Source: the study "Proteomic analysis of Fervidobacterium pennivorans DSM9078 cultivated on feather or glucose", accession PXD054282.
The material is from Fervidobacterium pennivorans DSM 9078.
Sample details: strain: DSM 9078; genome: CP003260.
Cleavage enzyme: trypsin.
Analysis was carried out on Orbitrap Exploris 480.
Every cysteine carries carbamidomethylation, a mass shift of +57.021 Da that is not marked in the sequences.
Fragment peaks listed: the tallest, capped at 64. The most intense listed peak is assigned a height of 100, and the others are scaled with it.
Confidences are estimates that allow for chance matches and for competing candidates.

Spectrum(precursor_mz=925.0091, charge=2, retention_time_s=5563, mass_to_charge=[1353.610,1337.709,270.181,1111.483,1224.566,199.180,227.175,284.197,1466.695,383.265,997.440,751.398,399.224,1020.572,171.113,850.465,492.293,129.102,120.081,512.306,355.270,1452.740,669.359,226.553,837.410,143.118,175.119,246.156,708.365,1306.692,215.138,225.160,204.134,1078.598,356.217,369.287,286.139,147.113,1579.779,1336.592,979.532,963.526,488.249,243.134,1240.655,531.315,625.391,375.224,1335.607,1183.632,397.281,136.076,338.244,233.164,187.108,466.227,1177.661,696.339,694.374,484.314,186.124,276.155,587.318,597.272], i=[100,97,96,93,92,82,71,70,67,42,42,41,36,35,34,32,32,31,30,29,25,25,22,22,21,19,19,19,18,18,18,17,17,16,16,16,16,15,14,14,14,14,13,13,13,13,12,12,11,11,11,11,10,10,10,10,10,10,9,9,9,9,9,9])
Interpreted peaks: 147.11: y1 +K | 276.16: y2 +E | 375.22: y3 +V | 531.32: y5 +GV | 694.37: y6 +Y | 751.40: y7 +G | 850.47: y8 +V | 1020.57: y10 +GI | 1183.63: y11 +Y | 1240.66: y12 +G | 1337.71: y13 +P | 669.36: y13^2 | 1452.74: y14 +D | 227.18: b2 +IL | 284.20: b3 +G | 397.28: b4 +I | 512.31: b5 +D | 129.10: y1-H2O | 199.18: a2 | 369.29: a4 | 484.31: a5 | 286.14: internal GID | 399.22: internal LGID | 488.25: internal PGYGI | 587.32: internal PGYGIV | 136.08: imm. Y
Best candidate: ILGIDPGYGIVGYGVVEK (confident)
Molecular formula: C87H137N19O25 | Error: +0.2 ppm | Bonds covered: 14 of 17 | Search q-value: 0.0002 | Source protein: Crossover junction endodeoxyribonuclease RuvC (ruvC, H9UEM5) | Residues: 3-20 | Organism: Fervidobacterium pennivorans | Residues whose order the peaks leave open: G9-I10, G14-V15
Likely also present: IGVLLELNCETDFVAR (2+, m/z 924.98): 171.11: b2 | 175.12: y1 | 246.16: y2 | 270.18: b3 | 383.27: b4 | 492.29: y4 | 625.39: b6 | 708.37: y6 | 837.41: y7 | 997.44: y8 | 1111.48: y9 | 1224.57: y10 | 1353.61: y11 | 1466.70: y12 | 1579.78: y13